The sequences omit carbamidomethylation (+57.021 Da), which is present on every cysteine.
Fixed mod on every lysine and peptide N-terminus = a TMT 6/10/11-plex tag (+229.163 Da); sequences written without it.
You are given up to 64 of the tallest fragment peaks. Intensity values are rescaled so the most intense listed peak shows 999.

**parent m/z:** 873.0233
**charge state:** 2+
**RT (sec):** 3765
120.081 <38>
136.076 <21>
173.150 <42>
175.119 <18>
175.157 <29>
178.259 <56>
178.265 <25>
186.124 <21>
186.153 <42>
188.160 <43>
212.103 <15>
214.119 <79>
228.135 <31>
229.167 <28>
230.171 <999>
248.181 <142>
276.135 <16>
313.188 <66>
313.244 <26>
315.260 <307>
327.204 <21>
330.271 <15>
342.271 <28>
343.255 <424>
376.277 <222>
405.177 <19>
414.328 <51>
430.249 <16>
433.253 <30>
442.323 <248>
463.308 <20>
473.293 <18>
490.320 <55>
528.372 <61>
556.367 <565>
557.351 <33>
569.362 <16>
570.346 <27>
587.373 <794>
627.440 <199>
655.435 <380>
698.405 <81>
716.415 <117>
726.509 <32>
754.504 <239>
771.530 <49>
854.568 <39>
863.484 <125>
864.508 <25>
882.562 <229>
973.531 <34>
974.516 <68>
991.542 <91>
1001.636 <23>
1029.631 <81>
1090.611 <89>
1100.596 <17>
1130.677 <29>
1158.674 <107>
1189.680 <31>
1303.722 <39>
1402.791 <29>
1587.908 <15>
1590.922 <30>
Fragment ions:
- y1+, 376.277
- y2+, 490.320
- y3+, 587.373
- y4+, 716.415
- y5+, 863.484
- y6+, 991.542
- y7+, 1090.611
- y8+, 1189.680
- y9+, 1303.722
- y10+, 1402.791
- b1+, 343.255
- b2+, 442.323
- b3+, 556.367
- b4+, 655.435
- b5+, 754.504
- b6+, 882.562
- b7+, 1029.631
- b8+, 1158.674
- y2-NH3+, 473.293
- y3-H2O+, 569.362
- y3-NH3+, 570.346
- y4-H2O+, 698.405
- y6-H2O+, 973.531
- y6-NH3+, 974.516
- a1+, 315.260
- a2+, 414.328
- a3+, 528.372
- a4+, 627.440
- a5+, 726.509
- a6+, 854.568
- a7+, 1001.636
- a8+, 1130.677
- precursor-NH3++, 864.508
- VN-CO internal, 186.124
- PN internal, 212.103
- VN internal, 214.119
- VQ internal, 228.135
- QF internal, 276.135
- VNV internal, 313.188
- VVQ internal, 327.204
- QFE internal, 405.177
- imm. F, 120.081
- intact tag, 230.171
Possible identities:
- IVNVVQFEPNK	0.99
Modifications: only the fixed ones | Chemical formula: C75[13C]8H135N17[15N]2O21 | Theoretical neutral mass: 1744.0289 Da | Mass error: +1.8 ppm | Share of listed intensity explained: 90% | Bonds covered: 10 of 10 | Source protein: Glycine--tRNA ligase (Gars1, A0A9J7JZ26) | Protein positions: 487-497 | Observed mass: 1744.032 Da

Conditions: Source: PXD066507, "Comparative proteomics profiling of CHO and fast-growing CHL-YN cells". The origin of the sample is Cricetulus griseus. Cleavage enzyme: trypsin. Peptides were fragmented with HCD and the spectra were recorded on Orbitrap Fusion Lumos.